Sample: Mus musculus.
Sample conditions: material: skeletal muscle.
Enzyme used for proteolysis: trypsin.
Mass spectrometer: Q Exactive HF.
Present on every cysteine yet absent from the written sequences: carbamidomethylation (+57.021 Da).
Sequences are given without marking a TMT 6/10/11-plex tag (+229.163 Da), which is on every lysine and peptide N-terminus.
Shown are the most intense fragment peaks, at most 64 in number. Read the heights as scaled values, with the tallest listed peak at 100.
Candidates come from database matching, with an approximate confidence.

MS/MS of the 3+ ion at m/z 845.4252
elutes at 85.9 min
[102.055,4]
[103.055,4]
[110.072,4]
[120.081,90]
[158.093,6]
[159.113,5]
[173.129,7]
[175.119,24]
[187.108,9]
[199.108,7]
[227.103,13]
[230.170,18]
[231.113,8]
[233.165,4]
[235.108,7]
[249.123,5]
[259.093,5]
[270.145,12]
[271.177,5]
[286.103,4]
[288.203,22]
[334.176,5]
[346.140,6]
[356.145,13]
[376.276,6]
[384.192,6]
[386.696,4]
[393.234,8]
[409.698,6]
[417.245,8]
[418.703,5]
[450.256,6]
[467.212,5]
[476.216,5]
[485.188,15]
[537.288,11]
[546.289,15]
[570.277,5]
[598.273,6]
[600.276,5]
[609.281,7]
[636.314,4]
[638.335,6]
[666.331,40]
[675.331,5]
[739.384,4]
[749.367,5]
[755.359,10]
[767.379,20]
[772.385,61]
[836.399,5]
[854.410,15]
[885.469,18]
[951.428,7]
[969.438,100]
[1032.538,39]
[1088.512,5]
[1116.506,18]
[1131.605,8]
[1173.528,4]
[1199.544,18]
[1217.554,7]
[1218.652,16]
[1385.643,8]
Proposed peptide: YGSETSDFTVSVFIPEEELR (99%)
Mods: only the fixed ones | Chemical formula: C111[13C]4H173N24[15N]O39 | Calculated mass: 2533.2427 Da | Explained intensity: 85% | Species: Mus musculus | Observed mass: 2533.254 Da
Peak identities: y1 (175.119), y2 (288.203), y3 (417.245), y4 (546.289), y5 (675.331), y6 (772.385), y6^2 (386.696), y7 (885.469), y8 (1032.538), y9 (1131.605), b1 (393.234), b2 (450.256), b3 (537.288), b4 (666.331), b5 (767.379), b6 (854.410), b7 (969.438), b8 (1116.506), b9 (1217.554), y1-NH3 (158.093), y2-NH3 (271.177), y6-NH3 (755.359), b5-H2O (749.367), b6-H2O (836.399), b7-H2O (951.428), b9-H2O (1199.544), b11-H2O (1385.643), a4 (638.335), a5 (739.384), a8 (1088.512), int(VS-CO) (159.113), int(VS) (187.108), int(PE-CO) (199.108), int(PE) (227.103), int(FT-H2O) (231.113), int(FT) (249.123), int(EE) (259.093), int(SVF) (334.176), int(PEE) (356.145), int(PEEE) (485.188), int(PEEEL) (598.273), imm(E) (102.055), imm(F) (120.081), intact tag (230.170)